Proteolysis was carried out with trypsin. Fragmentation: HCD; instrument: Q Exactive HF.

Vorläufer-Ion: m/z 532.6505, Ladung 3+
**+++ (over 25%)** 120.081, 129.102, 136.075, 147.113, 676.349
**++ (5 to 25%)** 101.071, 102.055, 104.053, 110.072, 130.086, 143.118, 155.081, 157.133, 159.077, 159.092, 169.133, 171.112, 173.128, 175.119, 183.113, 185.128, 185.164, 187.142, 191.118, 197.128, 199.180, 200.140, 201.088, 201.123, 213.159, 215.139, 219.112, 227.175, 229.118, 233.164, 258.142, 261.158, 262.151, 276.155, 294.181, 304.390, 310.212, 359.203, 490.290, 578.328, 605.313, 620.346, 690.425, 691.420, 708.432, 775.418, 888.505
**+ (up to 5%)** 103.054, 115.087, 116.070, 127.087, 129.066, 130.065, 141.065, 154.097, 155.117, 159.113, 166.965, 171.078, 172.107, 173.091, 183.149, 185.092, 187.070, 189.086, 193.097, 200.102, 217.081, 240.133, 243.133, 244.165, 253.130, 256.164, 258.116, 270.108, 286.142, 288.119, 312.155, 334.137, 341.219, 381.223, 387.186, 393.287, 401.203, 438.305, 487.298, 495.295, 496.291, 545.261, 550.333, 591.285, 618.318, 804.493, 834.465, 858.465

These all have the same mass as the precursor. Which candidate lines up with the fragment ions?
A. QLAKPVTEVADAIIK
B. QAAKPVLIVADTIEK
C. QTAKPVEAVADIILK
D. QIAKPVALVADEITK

B, peptide QAAKPVLIVADTIEK. The counts of b and y ions that match are 3 for A, 10 for B, 2 for C and 8 for D.

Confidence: 99%
Peak assignments: y(1) 147.113; y(2) 276.155; y(4) 490.290; y(5) 605.313; y(6) 676.349; y(7) 775.418; y(8) 888.505; b(2) 200.102; b(5) 496.291; b(7) 708.432; y(1)-H2O 129.102; y(1)-NH3 130.086; y(2)-H2O 258.142; b(3)-H2O 253.130; b(4)-H2O 381.223; b(4)-H2O^2 191.118; b(5)-NH3^2 240.133; b(6)-NH3 578.328; b(7)-H2O 690.425; b(8)-NH3 804.493; a(1) 101.071; a(2) 172.107; internal ADT-H2O 270.108; internal ADT 288.119; internal PVL 310.212; internal VADT 387.186; internal ADTI 401.203; internal KPVL 438.305; Imm-E 102.055